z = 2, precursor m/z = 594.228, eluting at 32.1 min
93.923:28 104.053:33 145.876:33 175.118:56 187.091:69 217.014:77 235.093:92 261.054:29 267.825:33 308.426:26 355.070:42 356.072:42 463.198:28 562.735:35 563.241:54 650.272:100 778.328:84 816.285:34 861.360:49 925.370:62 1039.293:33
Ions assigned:
  175.118 y1
  563.241 y5
  650.272 y6
  778.328 y7
  925.370 y8
  861.360 y8-CH4SO
  235.093 a2
  104.053 immonium M
Best hit: MMM(+15.99)QSGESDR - 0.98
Mods: oxidation on M3
Molecular formula: C43H74N14O19S3
Theoretical neutral mass: 1186.4417 Da
Explained intensity: 51%
Bonds covered: 5 of 9
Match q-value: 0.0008
Neutral mass: 1186.441 Da

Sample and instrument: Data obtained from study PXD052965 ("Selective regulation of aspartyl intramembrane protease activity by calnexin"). The biological source of the sample is Mus musculus. Testis lysed in 0.5% DDM, anti-SPPL2c sepharose immunoprecipitation, on-bead trypsin then Lys-C digestion, C18 desalting; nanoLC (120 min gradient) on Q Exactive HF, DDA Top10; Progenesis QIP label-free quantification. The sample: material: testis; treatment: immunoprecipitation with anti-SPPL2c beads; extract: 0.5% DDM lysate, on-bead tryptic digest. The proteins underwent trypsin digestion. What were the spectra measured on? Q Exactive HF.